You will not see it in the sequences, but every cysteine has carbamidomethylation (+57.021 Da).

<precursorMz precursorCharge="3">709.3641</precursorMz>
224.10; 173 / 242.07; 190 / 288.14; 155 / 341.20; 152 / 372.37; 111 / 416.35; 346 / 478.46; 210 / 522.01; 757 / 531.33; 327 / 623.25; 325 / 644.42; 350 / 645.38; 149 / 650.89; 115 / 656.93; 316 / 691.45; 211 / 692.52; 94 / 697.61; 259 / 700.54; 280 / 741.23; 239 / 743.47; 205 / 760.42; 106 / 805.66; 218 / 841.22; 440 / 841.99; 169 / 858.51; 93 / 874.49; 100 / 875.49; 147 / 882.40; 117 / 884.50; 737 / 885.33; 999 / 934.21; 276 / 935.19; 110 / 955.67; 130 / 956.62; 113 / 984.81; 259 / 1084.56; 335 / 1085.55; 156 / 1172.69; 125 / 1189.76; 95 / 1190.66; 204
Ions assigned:
ion	m/z
y9(2+)	522.01
y16(2+)	884.50
y15(2+)	841.22
y5	644.42
y3	416.35
b11	1084.56
y4	531.33
y11(2+) or y17(3+)	623.25
y18(3+)	656.93
y17(2+)	934.21
y18(2+)	984.81
y13(2+)	741.23
y14(2+)	805.66
y8(2+)	478.46
y6	743.47
b3-H2O	242.07
b11 13C	1085.55
b4-H2O	341.20
y5 13C	645.38
y16-H2O(2+)	875.49
y8	955.67
b9	882.40
y6(2+)	372.37
y7	858.51
What it could be:
  GTTVSAEHVSDSPDVLDLRK, almost certain
Mods: none
Calculated mass: 2125.0651 Da
Precursor error: +2.5 ppm
Backbone bonds with an ion: 14 of 19
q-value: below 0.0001
Measured neutral mass: 2125.070 Da
Residues the ladder does not order: G1-T2, H8-V9, S10-D11, L18-K20

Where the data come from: The sample was taken from Cutibacterium granulosum DSM 20700. Digestion was done with trypsin. The measurements used Orbitrap Fusion Lumos as the mass spectrometer and CID for fragmentation. Low-resolution MS/MS; allow 0.5 m/z on fragment masses.